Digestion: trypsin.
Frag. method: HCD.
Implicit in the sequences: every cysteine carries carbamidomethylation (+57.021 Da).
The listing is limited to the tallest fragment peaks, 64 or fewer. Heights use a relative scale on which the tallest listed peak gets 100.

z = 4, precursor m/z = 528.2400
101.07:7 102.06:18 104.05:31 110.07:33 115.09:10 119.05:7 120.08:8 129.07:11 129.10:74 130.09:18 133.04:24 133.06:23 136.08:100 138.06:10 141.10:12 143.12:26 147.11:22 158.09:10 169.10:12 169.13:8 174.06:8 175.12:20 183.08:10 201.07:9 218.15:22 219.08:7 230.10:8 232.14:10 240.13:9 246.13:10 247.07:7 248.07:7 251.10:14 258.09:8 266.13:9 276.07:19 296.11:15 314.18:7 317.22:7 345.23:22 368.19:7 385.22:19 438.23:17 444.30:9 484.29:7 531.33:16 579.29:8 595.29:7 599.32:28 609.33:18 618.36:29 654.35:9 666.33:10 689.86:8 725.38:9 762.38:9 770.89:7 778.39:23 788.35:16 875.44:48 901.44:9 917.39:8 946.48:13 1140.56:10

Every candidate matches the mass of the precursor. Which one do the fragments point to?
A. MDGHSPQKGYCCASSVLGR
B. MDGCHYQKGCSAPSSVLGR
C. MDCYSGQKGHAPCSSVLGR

Selected: C, MDCYSGQKGHAPCSSVLGR. b and y ions matched in the spectrum: 7 for A, 7 for B and 13 for C.

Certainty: 90%
Fragment matches: immonium Y 136.08, y8 875.44, immonium H 110.07, immonium M 104.05, y6 618.36, immonium C(cam) 133.04, y7 778.39, y3 345.23, y1 175.12, int DC 276.07, y8^2+ 438.23, y5 531.33, int YS 251.10, y9 946.48, int AP 169.10, int AP-CO 141.10, y11 1140.56, y2 232.14, y1-NH3 158.09, int GHA 266.13, y4 444.30, y15-NH3^2+ 762.38, int PC 258.09, int PC-CO 230.10, y13-H2O^2+ 689.86, immonium Q 101.07, y15^2+ 770.89, a2 219.08, int GQK 314.18, b2 247.07, int CS 248.07